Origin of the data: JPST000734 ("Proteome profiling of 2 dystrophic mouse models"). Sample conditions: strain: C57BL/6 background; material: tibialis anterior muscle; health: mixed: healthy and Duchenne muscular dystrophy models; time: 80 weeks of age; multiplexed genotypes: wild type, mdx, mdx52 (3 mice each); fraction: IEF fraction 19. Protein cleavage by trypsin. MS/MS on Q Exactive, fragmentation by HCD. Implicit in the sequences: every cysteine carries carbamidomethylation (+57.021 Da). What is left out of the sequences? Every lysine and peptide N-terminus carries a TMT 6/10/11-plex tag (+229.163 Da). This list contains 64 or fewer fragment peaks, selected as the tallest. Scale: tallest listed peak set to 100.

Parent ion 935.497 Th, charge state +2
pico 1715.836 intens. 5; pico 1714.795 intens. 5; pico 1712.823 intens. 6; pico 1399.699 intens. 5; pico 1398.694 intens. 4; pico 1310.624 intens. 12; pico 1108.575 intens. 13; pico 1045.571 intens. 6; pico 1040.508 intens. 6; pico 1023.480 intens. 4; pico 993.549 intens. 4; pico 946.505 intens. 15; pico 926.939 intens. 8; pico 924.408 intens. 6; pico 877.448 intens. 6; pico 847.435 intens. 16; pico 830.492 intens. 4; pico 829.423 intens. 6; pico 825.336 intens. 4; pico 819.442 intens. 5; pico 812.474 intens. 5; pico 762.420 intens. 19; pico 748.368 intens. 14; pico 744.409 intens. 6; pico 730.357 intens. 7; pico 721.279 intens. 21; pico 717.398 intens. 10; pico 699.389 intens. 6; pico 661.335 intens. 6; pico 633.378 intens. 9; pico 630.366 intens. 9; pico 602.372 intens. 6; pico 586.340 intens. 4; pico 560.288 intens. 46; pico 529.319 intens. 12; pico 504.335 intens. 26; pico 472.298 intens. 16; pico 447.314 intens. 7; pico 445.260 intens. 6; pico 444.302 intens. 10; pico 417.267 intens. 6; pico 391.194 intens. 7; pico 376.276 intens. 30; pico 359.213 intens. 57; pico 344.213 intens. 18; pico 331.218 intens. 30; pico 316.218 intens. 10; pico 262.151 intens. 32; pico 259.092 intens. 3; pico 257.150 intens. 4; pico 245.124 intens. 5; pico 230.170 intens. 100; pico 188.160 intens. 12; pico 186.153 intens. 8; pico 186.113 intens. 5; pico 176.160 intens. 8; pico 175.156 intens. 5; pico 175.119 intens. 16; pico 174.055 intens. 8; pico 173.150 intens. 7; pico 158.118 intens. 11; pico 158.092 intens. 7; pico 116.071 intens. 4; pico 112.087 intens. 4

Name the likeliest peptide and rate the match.
  EIGTSLYDEEGAK, probability 99%

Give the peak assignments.
ion	m/z
whole tag	230.170
a1	331.218
b1	359.213
y1	376.276
a2	444.302
y2	447.314
b2	472.298
y3	504.335
b3	529.319
a4	602.372
b4	630.366
y4	633.378
b5-H2O	699.389
b5	717.398
y5-H2O	744.409
y5	762.420
b6-H2O	812.474
y6	877.448
b7	993.549
y7-NH3	1023.480
y7	1040.508
b8	1108.575
y11	1398.694
y11 isotope	1399.699

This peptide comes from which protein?
Phosphoglycerate kinase 1 (Pgk1, P09411), residues 252 to 264.